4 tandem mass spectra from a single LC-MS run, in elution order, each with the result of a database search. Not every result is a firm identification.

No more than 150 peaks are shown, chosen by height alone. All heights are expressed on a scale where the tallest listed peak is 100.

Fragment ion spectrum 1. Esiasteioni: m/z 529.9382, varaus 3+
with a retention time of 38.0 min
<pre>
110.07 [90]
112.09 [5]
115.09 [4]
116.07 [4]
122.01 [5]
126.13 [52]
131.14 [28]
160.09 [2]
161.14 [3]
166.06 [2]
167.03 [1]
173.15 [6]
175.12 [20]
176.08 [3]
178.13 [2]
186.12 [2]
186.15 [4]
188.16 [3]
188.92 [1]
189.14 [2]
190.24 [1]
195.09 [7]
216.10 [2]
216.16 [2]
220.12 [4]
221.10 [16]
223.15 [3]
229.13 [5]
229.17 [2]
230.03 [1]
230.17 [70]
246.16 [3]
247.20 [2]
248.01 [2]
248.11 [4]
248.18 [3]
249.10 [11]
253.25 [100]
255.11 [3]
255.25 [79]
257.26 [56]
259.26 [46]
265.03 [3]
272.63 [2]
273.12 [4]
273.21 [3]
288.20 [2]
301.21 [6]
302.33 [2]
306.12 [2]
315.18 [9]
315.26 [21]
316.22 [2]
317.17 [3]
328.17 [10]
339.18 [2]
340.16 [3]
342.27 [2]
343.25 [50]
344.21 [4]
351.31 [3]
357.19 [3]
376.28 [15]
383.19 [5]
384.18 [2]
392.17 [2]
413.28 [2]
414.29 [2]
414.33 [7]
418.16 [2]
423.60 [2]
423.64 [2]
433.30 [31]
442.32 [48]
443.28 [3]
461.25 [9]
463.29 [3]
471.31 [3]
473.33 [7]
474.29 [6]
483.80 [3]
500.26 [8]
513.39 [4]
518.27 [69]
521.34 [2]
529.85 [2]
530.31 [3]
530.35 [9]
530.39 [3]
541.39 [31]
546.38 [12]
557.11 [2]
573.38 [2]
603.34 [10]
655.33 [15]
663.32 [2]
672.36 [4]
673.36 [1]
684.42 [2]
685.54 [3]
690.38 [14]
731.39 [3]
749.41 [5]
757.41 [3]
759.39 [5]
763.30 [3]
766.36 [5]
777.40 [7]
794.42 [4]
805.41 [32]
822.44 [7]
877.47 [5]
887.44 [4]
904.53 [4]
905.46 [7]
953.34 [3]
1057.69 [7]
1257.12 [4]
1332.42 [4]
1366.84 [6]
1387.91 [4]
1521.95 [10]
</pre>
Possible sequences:
#1 [+229.1629]-LVVC[+45.9877]DQHGSQAR	probable, 90%
Precursor neutral mass: 1586.793 Da
Assignments: 110.07: immonium H, 112.09: immonium R-NH3, 126.13: reporter ion, 131.14: reporter ion, 175.12: y_1, 229.13: y_2-NH3, 230.17: tag ion, 246.16: y_2, 255.11: internal GSQ-H2O, 273.12: internal GSQ, 315.26: a_1, 328.17: y_6++, 343.25: b_1, 357.19: y_3-NH3, 383.19: y_7-H2O++, 414.33: a_2, 442.32: b_2, 461.25: y_4, 500.26: y_5-H2O, 513.39: a_3, 518.27: y_5, 541.39: b_3, 655.33: y_6, 766.36: y_7-NH3, 805.41: b_5

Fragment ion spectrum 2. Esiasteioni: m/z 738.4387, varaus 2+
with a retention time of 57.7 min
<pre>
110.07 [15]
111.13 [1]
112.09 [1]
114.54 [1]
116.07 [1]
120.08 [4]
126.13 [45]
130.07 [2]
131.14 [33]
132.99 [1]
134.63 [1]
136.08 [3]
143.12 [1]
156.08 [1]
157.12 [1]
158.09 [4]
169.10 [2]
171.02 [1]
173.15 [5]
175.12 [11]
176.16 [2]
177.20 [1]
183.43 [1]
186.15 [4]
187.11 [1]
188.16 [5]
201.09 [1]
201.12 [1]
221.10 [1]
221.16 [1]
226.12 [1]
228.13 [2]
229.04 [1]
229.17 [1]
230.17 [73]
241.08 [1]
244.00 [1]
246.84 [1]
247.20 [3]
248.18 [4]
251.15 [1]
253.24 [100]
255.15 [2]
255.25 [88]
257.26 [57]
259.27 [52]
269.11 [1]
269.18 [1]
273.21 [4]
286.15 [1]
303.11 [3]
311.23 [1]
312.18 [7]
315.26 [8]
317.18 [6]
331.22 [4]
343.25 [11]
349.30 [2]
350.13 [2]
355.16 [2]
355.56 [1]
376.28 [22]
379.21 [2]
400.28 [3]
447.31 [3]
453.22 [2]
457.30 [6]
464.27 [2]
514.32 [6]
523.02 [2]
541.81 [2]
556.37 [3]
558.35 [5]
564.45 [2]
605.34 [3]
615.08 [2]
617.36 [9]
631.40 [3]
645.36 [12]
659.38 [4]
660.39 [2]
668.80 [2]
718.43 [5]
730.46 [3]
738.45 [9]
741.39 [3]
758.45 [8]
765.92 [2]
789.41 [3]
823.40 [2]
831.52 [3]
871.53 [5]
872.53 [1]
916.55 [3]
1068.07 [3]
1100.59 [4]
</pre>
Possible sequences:
#1 [+229.1629]-LNGMLLNDK[+229.1629]	possible, 60%
#2 [+229.1629]-LNGMLINDK[+229.1629]	unlikely, 30%
The I/L forms fit the peaks equally well.
Precursor neutral mass: 1474.863 Da
Assignments for the leading candidate: 126.13: reporter ion, 131.14: reporter ion, 230.17: tag ion, 315.26: a_1, 343.25: b_1, 376.28: y_1, 457.30: b_2, 514.32: b_3, 605.34: y_3, 617.36: a_4, 645.36: b_4, 718.43: y_4, 758.45: b_5, 831.52: y_5, 871.53: b_6, 872.53: b_6 iso1, 1100.59: b_8

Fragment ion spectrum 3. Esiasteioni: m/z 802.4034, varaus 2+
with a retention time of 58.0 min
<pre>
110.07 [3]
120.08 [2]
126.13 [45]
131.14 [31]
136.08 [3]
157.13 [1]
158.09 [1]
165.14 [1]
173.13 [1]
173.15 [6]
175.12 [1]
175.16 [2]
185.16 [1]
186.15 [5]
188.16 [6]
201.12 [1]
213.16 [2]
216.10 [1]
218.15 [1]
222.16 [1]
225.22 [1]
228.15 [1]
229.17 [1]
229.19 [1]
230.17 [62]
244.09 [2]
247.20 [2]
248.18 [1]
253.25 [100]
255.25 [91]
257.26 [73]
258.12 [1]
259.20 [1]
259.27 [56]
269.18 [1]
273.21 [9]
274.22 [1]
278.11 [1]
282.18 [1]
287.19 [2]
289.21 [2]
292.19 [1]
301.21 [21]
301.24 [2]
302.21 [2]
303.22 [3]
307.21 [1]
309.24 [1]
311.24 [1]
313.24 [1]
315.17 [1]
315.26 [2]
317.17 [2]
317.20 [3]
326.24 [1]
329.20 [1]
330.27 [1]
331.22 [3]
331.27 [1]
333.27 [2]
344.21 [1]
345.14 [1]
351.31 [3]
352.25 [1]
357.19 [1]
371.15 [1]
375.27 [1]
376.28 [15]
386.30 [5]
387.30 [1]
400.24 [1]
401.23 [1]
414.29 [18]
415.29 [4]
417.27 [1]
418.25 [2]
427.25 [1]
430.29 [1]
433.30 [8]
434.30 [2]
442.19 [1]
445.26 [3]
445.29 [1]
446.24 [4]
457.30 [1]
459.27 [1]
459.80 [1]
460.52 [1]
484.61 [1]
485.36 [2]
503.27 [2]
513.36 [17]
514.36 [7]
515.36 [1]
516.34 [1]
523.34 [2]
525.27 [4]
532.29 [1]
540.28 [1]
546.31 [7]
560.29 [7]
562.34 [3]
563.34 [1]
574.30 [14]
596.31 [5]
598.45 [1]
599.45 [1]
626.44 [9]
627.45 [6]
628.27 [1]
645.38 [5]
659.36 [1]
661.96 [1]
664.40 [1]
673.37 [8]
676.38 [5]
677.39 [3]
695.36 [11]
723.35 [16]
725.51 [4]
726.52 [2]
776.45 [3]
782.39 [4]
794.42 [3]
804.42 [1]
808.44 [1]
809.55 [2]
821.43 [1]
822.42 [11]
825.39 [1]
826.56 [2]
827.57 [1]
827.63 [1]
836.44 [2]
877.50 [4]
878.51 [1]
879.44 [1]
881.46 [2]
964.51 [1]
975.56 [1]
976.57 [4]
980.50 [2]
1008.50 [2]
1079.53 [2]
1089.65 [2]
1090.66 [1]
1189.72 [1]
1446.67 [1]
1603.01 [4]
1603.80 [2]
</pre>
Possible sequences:
#1 [+229.1629]-SEGGYVWAC[+45.9877]K[+229.1629]	probable, 90%
Precursor neutral mass: 1602.792 Da
Assignments: 126.13: reporter ion, 131.14: reporter ion, 136.08: immonium Y, 230.17: tag ion, 289.21: a_1, 317.20: b_1, 376.28: y_1, 418.25: a_2, 446.24: b_2, 503.27: b_3, 525.27: y_2, 532.29: a_4, 560.29: b_4, 596.31: y_3, 695.36: a_5, 723.35: b_5, 782.39: y_4, 794.42: a_6, 804.42: b_6-H2O, 822.42: b_6, 881.46: y_5, 980.50: a_7, 1008.50: b_7, 1079.53: b_8, 1603.80: parent
Looks chimeric with: [+229.1629]-AIVIVTVNEGK[+229.1629]/2 at m/z 801.01, with 414.29: b_2, 433.30: y_2, 513.36: b_3, 562.34: y_3, 626.44: b_4, 676.38: y_4, 725.51: b_5, 826.56: b_6, 975.56: y_7

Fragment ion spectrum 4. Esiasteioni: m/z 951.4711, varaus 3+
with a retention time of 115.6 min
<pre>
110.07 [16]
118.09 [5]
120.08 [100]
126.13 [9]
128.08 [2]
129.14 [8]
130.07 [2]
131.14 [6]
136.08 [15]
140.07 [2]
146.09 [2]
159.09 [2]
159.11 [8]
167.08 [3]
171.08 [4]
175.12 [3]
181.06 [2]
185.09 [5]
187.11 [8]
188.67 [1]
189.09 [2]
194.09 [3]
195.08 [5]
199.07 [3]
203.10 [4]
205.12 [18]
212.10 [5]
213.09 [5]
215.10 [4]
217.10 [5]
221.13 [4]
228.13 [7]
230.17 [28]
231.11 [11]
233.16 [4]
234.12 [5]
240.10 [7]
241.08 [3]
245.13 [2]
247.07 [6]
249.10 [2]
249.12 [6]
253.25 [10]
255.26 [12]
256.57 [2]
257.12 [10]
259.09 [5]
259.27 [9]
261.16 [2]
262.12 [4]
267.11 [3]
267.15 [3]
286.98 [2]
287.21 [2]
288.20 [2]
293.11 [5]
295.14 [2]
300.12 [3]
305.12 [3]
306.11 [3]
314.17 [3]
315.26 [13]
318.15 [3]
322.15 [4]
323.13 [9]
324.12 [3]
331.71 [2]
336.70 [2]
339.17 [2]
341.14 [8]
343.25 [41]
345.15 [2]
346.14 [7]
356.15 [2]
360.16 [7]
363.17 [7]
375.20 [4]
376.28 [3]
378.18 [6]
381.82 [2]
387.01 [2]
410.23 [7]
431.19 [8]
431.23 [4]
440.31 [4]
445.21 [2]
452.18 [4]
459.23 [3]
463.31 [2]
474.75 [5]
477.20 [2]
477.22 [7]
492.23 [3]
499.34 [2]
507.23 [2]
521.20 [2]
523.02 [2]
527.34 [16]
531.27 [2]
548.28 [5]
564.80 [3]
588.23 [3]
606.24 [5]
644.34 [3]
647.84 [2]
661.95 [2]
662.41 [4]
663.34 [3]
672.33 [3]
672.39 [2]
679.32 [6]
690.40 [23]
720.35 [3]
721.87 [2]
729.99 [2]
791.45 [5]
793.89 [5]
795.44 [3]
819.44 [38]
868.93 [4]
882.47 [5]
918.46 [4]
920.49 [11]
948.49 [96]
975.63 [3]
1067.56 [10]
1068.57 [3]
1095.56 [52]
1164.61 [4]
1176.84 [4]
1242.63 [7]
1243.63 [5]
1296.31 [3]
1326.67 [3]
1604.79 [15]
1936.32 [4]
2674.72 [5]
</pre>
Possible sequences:
#1 [+229.1629]-LPSYEEFFTNFLMDVVQQTESV	confident, 99%
Modified residues: a TMT 6/10/11-plex tag on the N-terminus
Cleavages seen: 11 of 21
Precursor neutral mass: 2851.391 Da
Assignments: 118.09: y_1, 120.08: immonium F, 126.13: reporter ion, 129.14: reporter ion, 131.14: reporter ion, 136.08: immonium Y, 167.08: internal PS-H2O, 185.09: internal PS, 187.11: y_2-H2O, 205.12: y_2, 215.10: internal DV, 221.13: internal FT-CO, 228.13: internal VQ, 230.17: tag ion, 231.11: internal FT-H2O, 233.16: internal FL-CO, 234.12: internal NF-CO, 241.08: internal EE-H2O, 245.13: internal LM, 247.07: internal MD, 249.12: internal FT, 257.12: internal QQ, 259.09: internal EE, 261.16: internal FL, 262.12: internal NF, 267.15: internal FF-CO, 293.11: internal YE, 295.14: internal FF, 314.17: internal DVV, 315.26: a_1, 343.25: b_1, 345.15: internal FTN-H2O, 346.14: internal MDV, 360.16: internal LMD, 363.17: internal FTN, 375.20: internal NFL, 440.31: b_2, 445.21: internal MDVV, 459.23: internal LMDV, 477.20: internal PSYE, 499.34: a_3, 507.23: internal FLMD, 527.34: b_3, 606.24: internal PSYEE, 662.41: a_4, 672.39: b_4-H2O, 690.40: b_4, 791.45: a_5, 819.44: b_5, 920.49: a_6, 948.49: b_6, 1067.56: a_7, 1095.56: b_7, 1242.63: b_8, 1243.63: b_8 iso1, 1604.79: b_11

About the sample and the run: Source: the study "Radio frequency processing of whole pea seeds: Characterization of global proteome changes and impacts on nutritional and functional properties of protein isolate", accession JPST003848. Species sampled: Lathyrus oleraceus subsp. oleraceus. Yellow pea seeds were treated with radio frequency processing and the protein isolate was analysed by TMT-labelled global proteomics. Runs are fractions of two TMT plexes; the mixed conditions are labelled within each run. Conditions of this sample: material: seed protein isolate. The protease here was trypsin. MS instrument: Q Exactive.